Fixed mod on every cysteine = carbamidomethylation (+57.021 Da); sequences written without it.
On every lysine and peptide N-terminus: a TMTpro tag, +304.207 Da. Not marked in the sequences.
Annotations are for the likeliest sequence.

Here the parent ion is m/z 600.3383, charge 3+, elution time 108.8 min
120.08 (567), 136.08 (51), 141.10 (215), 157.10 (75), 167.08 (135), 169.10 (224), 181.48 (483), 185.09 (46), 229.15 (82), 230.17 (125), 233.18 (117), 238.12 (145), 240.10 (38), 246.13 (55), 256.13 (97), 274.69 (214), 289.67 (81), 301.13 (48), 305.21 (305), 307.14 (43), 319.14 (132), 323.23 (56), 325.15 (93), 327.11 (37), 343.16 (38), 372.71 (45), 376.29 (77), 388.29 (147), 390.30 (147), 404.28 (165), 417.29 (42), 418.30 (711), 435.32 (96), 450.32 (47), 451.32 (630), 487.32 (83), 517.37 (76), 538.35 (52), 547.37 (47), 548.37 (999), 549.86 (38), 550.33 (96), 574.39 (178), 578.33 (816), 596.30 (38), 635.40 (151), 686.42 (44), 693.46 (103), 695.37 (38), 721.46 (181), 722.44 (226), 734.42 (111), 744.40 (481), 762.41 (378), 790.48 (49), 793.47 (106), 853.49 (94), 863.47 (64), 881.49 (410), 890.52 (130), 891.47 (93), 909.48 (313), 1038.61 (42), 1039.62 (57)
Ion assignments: y(1) at 451.32; y(2) at 548.37; y(2)++ at 274.69; y(3) at 635.40; y(4) at 722.44; y(5) at 793.47; y(6) at 890.52; b(1) at 418.30; b(2) at 578.33; b(4) at 762.41; b(5) at 909.48; b(4)-H2O at 744.40; b(5)-H2O at 891.47; a(1) at 390.30; a(2) at 550.33; a(4) at 734.42; a(5) at 881.49; internal-PA-CO at 141.10; internal-PS-CO at 157.10; internal-PS-H2O at 167.08; internal-PA at 169.10; internal-PS at 185.09; internal-PAS-H2O at 238.12; internal-PAS at 256.13; internal-PASS at 343.16; Imm-F at 120.08; whole tag at 305.21
Likeliest peptide: LCPSFPASSPK [secure]
Calculated monoisotopic mass: 1797.9944 Da | Matched intensity: 71% | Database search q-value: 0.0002 | Source protein: Insulin receptor substrate 2 (Irs2, P81122) | Residues: 608-618 | Taxon: Mus musculus | Neutral mass: 1797.993 Da | Order not shown by the fragments: P3-S4

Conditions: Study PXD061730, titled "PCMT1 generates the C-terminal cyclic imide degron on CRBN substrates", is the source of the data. Species listed for the study: Homo sapiens and Mus musculus. Experimental condition: run type: fraction series; material: hippocampus; tmt channels: wild type and Crbn knockout mice (4 each); fraction: 4. The peptides result from digestion with trypsin. Spectra were acquired by HCD fragmentation; the instrument was Orbitrap Eclipse.